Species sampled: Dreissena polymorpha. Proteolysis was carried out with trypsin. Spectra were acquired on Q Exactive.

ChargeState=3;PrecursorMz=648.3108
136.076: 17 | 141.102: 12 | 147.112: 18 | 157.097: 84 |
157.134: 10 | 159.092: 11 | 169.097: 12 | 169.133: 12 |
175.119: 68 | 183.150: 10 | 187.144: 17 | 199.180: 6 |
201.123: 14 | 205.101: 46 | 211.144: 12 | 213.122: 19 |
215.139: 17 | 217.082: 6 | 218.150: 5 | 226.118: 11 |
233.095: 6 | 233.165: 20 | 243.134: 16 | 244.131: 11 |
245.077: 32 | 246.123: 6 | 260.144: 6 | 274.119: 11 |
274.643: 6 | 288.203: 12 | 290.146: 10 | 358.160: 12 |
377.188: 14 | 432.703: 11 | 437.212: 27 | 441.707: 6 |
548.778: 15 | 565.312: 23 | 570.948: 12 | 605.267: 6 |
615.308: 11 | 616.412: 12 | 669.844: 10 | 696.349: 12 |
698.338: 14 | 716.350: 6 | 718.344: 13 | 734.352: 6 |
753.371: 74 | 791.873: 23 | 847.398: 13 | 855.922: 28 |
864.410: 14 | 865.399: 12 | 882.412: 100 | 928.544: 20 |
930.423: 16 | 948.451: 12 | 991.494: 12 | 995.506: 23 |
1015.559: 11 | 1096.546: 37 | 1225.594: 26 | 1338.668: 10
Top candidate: TMKDELETIEGMKFDR
Posterior probability: 0.99
Chemical formula: C82H135N21O29S2
Calculated monoisotopic mass: 1941.9176 Da
Precursor error: -3.6 ppm
Protein: Heat shock protein 60 (DPMN_062056, A0A9D4HIY9)
Position in protein: 211-226
Taxon: Dreissena polymorpha
Observed mass: 1941.911 Da
Peak assignments:
y7: 882.41
y6: 753.37
y1: 175.12
a2: 205.10
y9: 1096.55
int(DE): 245.08
y14++: 855.92
y3: 437.21
y10: 1225.59
y8: 995.51
y13++: 791.87
y4: 565.31
int(TI): 215.14
int(TI-CO): 187.14
int(EL): 243.13
b8-H2O: 930.42
y9++: 548.78
y6++: 377.19
y7-H2O: 864.41
b6: 718.34
b7: 847.40
y5: 696.35
y7-NH3: 865.40
y14+++: 570.95
int(DEL): 358.16
b8: 948.45
int(KD): 244.13
y7-H2O++: 432.70
y11: 1338.67
y2: 290.15
y11++: 669.84
b2: 233.10
y4-NH3++: 274.64
b5: 605.27
y12++: 734.35
y7++: 441.71
int(MK): 260.14
int(DE-CO): 217.08